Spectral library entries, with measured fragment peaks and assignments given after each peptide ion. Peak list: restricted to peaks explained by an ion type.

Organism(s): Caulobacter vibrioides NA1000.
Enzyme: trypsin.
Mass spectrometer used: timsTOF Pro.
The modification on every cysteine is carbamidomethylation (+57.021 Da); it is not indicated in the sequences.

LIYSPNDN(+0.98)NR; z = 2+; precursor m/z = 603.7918
199.179,5 a2
227.175,15 b2
271.149,2 y2-H2O
289.162,26 y2
357.146,4 y6-NH3++
365.660,22 y6++
386.177,2 y3-H2O
404.192,7 y3
409.174,5 y7++
442.156,2 int PNDN(+0.98)
482.195,2 y8-NH3++
490.706,5 y8++
501.204,3 y4-H2O
519.214,11 y4
547.256,2 y9++
594.779,2 precursor-H2O++
595.285,6 precursor-NH3++
616.231,3 y5-NH3
633.261,20 y5
730.311,88 y6
817.345,56 y7
918.409,3 b8
980.408,100 y8
1093.493,10 y9
1206.577,19 precursor
Est. probability: 98%

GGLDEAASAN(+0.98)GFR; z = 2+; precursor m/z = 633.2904
305.162,6 y2-NH3
343.161,17 b4
379.207,18 y3
454.186,7 b5-H2O
472.205,15 b5
494.236,20 y4
543.233,5 b6
565.264,100 y5
576.271,9 y11++
652.305,65 y6
723.340,53 y7
794.378,77 y8
923.425,19 y9
1038.454,24 y10
Est. probability: 99%

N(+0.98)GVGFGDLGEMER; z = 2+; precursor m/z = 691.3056
254.114,7 b3-H2O
262.119,8 int GFG
272.124,17 b3
311.136,6 b4-H2O
329.144,18 b4
377.147,12 int GFGD
435.203,16 y3
458.205,6 b5-H2O
505.239,9 a6
533.235,9 b6
547.241,8 y10-NH3++
555.744,11 y10++
564.241,25 y4
603.257,7 y5-H2O
621.263,100 y5
631.246,6 b7-NH3
648.269,9 b7
682.304,23 precursor-H2O++
733.347,47 a8
761.343,11 b8
849.378,41 y7
906.400,98 y8
1053.459,9 y9
1054.455,9 y9 M+1
1110.499,58 y10
1209.547,6 y11
Est. probability: 98%

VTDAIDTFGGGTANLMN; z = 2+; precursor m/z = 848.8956
264.103,38 y2
316.151,13 b3
344.158,10 int GTAN
359.192,17 a4
377.181,11 y3
387.183,36 b4
400.219,19 int TANL
401.205,27 int TDAI
500.271,39 b5
615.300,16 b6
698.337,27 b7-H2O
702.326,15 y7-H2O
716.358,10 b7
816.365,54 y9-H2O
817.356,28 y9-NH3
834.386,27 y9
845.406,12 b8-H2O
981.446,22 y10
1197.518,9 y12
1303.586,12 b14-NH3
1320.611,31 b14
1433.698,100 b15
Est. probability: 99%